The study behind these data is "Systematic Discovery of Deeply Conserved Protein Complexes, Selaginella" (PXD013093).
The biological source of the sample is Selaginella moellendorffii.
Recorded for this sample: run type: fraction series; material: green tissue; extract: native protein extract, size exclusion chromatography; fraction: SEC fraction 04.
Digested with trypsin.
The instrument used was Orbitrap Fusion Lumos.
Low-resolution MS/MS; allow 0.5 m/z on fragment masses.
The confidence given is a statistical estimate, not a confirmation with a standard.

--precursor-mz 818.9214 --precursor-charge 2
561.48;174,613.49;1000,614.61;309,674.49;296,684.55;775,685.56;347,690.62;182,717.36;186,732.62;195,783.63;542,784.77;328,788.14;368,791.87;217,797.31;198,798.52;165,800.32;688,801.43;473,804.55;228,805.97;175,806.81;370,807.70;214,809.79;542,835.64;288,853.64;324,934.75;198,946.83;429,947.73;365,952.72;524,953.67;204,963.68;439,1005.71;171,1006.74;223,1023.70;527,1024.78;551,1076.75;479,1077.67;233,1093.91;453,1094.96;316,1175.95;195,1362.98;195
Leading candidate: DFQAVLQDFQAVQK
How sure: 0.90
Other possibilities: none found
Modifications: none; Elemental formula: C74H113N19O23; Precursor error: +1.6 ppm; Share of listed intensity explained: 20%; Bond coverage: 5 of 13
Fragment matches:
* 561.48 = b5
* 674.49 = b6
* 809.79 = precursor-H2O^2+
* 835.64 = y7
* 963.68 = y8
* 1076.75 = y9
* 1077.67 = y9 isotope
* 1175.95 = y10
* 1362.98 = b12